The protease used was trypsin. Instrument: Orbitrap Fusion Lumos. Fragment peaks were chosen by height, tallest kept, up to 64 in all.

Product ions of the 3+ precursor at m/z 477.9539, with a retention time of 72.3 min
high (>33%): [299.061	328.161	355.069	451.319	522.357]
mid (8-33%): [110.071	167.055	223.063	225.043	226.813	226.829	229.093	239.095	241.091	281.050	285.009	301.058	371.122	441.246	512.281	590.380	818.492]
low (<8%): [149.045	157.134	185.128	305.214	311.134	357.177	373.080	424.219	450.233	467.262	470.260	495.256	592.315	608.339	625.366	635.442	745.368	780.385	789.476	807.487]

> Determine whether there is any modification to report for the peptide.
Yes, namely a TMTpro tag on K11.

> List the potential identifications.
1) NNVLALGDLAK[TMTpro], probability 0.99

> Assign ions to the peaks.
* 229.093 = b2
* 305.214 = whole tag
* 311.134 = b3-NH3
* 328.161 = b3
* 357.177 = internal ALGD
* 424.219 = b4-NH3
* 441.246 = b4
* 451.319 = y1
* 495.256 = b5-NH3
* 512.281 = b5
* 522.357 = y2
* 608.339 = b6-NH3
* 625.366 = b6
* 635.442 = y3
* 780.385 = b8-NH3
* 789.476 = y5-H2O
* 807.487 = y5

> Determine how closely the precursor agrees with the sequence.
That is an error of -1.3 ppm, since the calculated m/z is 477.9545.

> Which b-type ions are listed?
b2, b3, b4, b5 and b6.

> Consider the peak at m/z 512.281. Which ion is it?
The peak at m/z 512.281 is assigned to b5, which represents the first 5 residues (NNVLA), charge 1+.

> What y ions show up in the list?
y1, y2, y3 and y5.